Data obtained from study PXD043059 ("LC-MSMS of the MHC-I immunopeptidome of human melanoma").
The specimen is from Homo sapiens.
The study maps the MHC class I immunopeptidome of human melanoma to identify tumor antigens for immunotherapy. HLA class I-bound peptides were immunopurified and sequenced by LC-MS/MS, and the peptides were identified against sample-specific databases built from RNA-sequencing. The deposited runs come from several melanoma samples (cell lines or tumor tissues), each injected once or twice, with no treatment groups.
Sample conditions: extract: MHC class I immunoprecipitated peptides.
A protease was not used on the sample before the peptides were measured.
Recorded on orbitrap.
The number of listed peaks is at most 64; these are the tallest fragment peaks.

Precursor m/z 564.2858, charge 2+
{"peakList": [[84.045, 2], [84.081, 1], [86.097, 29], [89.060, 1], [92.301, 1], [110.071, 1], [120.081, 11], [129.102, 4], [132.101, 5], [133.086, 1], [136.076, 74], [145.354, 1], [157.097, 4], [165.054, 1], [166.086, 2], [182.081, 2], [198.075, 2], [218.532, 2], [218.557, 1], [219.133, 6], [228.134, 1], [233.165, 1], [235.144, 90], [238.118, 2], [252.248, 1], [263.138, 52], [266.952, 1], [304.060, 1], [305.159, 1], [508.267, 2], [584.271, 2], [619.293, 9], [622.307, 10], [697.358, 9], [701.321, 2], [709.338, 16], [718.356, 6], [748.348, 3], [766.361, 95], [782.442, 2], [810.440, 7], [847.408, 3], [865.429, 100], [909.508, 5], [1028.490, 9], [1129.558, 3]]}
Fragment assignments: y1 at 166.086, y3 at 508.267, y5 at 622.307, y6 at 709.338, y7 at 766.361, y8 at 865.429, y9 at 1028.490, b2 at 263.138, y2-17 at 305.159, y7-18 at 748.348, a2 at 235.144, int(VG-28) at 129.102, int(VG) at 157.097, Imm-F at 120.081, Imm-Y at 136.076
Possible peptides: {"VYVGSGGWRF": "very strong"}
Modified residues: none
Precursor mass error: +0.9 ppm
Explained intensity: 81%
Protein match: Long-chain fatty acid transport protein 1 (SLC27A1, Q6PCB7)
Position in protein: 34-43
Order taken from the database: W8-R9